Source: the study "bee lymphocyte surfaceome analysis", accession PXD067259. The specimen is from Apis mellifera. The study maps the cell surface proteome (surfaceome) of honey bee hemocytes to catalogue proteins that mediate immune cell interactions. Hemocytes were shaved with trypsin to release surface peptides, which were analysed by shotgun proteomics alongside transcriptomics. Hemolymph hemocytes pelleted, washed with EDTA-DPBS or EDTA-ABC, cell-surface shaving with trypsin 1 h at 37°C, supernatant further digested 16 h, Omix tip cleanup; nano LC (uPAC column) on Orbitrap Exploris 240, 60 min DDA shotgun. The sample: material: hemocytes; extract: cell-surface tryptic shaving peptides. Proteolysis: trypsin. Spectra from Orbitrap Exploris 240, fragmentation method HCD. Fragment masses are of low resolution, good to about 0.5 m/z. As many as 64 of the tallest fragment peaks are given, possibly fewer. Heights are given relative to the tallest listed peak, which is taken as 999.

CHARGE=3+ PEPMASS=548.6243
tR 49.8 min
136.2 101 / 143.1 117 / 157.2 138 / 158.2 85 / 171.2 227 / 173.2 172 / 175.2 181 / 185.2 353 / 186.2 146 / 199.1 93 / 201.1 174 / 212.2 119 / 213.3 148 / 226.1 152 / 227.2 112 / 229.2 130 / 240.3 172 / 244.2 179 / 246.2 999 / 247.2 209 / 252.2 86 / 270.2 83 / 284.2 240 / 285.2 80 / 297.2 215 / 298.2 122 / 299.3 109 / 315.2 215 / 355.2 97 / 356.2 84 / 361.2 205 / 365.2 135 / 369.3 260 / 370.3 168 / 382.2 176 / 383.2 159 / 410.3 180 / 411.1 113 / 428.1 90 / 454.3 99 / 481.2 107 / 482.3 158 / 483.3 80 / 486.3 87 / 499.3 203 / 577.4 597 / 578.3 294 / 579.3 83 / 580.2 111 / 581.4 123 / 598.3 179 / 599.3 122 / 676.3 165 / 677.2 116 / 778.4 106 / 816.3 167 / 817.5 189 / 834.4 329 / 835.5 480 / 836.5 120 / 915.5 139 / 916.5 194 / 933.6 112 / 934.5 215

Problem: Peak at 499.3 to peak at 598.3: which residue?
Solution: Observed difference: 99.0. Matching residue: valine (V). Residue mass: 99.1.

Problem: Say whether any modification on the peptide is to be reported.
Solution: No reportable modification.

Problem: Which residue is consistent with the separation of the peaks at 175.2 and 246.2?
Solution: Between the peaks lies a gap of 71.0, matching alanine (A), for which the residue mass is 71.0.

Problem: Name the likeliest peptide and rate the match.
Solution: ENAIAVIVGTVTDDAR, probability 99%

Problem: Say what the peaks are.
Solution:
y1-H2O 157.2
y1 175.2
b2-H2O 226.1
y2-NH3 229.2
b2 244.2
y2 246.2
b3-H2O 297.2
b3 315.2
y3 361.2
b4-H2O 410.3
b5-H2O 481.2
b5-NH3 482.3
b5 499.3
y5 577.4
y5 isotope 578.3
b6-NH3 581.4
b6 598.3
y6 676.3
y8 834.4
y9 933.6

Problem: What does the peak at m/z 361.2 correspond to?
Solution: The ion y3 gives the peak at m/z 361.2; it corresponds to the last 3 residues (DAR), charge 1+.

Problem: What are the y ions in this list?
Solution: y1, y2, y3, y5, y6, y8 and y9.